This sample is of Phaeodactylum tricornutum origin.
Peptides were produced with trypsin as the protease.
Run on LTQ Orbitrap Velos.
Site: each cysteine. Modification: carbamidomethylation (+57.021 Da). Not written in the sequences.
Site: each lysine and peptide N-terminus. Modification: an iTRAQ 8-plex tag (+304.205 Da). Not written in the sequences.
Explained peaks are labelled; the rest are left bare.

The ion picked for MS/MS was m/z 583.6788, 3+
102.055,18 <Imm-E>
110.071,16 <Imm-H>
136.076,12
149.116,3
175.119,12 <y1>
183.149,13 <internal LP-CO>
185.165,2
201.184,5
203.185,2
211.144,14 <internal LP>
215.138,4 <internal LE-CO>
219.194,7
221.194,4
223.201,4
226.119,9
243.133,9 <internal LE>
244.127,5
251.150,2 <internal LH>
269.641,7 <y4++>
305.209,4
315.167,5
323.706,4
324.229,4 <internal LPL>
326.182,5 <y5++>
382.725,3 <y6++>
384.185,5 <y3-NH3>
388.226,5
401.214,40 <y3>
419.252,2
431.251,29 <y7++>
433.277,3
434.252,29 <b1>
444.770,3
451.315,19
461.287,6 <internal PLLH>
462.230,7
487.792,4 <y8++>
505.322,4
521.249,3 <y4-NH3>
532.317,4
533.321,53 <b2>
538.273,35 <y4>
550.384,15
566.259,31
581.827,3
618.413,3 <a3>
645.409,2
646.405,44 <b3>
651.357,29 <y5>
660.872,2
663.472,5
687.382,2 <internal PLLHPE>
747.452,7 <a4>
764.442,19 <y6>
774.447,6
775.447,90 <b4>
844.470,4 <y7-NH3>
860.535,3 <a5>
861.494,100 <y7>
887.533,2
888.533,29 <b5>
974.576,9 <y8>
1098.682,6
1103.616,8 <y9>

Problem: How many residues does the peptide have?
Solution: Residue count: 12.

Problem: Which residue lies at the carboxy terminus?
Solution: R, arginine.

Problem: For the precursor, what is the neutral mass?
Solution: The value is 1748.015 Da, the product of (m/z − 1.00728) and 3.

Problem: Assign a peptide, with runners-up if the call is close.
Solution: EVLELPLLHPER [99%]

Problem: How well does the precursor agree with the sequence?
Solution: The m/z calculates to 583.6786, so the error is +0.4 ppm.